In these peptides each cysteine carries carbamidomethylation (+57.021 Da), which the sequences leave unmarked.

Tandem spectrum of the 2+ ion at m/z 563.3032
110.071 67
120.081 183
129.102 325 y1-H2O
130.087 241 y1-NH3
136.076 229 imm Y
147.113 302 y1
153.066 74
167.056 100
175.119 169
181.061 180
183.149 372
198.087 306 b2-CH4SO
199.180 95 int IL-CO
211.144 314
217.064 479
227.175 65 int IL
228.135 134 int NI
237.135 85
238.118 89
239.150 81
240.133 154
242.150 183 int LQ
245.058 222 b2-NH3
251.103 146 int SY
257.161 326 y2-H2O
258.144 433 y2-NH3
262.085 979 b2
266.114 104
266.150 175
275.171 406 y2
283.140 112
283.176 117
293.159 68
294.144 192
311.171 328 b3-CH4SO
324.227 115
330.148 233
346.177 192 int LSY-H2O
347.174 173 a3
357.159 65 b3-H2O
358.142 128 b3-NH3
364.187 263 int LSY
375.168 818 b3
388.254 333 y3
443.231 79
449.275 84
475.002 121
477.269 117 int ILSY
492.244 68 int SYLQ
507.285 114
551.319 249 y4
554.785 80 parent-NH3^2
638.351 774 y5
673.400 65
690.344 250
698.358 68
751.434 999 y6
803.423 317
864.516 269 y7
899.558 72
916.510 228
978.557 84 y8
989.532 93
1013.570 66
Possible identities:
1. M[+15.9949]NILSYLQK - 99%
Modifications: oxidation on M1
Theoretical neutral mass: 1124.5900 Da
Precursor error: +1.7 ppm
Matched intensity: 65%
Precursor neutral mass: 1124.592 Da

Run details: The protease here was trypsin. The spectra come from Q Exactive, and fragmentation was by HCD.